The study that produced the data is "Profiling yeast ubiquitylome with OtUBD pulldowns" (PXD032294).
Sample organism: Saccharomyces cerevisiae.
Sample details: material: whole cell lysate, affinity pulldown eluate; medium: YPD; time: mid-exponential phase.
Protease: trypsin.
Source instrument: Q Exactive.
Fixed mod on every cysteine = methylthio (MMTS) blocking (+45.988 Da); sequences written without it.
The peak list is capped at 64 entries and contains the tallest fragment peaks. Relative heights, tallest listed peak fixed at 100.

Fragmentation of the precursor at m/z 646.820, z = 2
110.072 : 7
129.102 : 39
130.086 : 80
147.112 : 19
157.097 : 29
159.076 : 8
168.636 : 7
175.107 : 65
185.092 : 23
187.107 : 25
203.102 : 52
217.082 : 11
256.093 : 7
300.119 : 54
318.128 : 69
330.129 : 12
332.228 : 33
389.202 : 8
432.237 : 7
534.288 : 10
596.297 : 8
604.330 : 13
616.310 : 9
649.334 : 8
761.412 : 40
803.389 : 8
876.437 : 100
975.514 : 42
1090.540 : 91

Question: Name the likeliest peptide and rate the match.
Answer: TTDVDLNSDGKK
Estimated confidence: 99%

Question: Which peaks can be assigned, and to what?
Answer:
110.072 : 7 unassigned
129.102 : 39 y1-18
130.086 : 80 y1-17
147.112 : 19 y1
157.097 : 29 unassigned
159.076 : 8 unassigned
168.636 : 7 unassigned
175.107 : 65 a2
185.092 : 23 b2-18
187.107 : 25 unassigned
203.102 : 52 b2
217.082 : 11 int. TD
256.093 : 7 unassigned
300.119 : 54 b3-18
318.128 : 69 b3
330.129 : 12 int. DVD
332.228 : 33 y3
389.202 : 8 unassigned
432.237 : 7 unassigned
534.288 : 10 y5
596.297 : 8 y11^2+
604.330 : 13 unassigned
616.310 : 9 unassigned
649.334 : 8 unassigned
761.412 : 40 y7
803.389 : 8 unassigned
876.437 : 100 y8
975.514 : 42 y9
1090.540 : 91 y10

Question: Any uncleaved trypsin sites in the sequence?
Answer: 1 in total, after K11.

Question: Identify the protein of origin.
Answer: Ubiquitin-binding protein CUE5 (CUE5, Q08412), residues 29 to 40.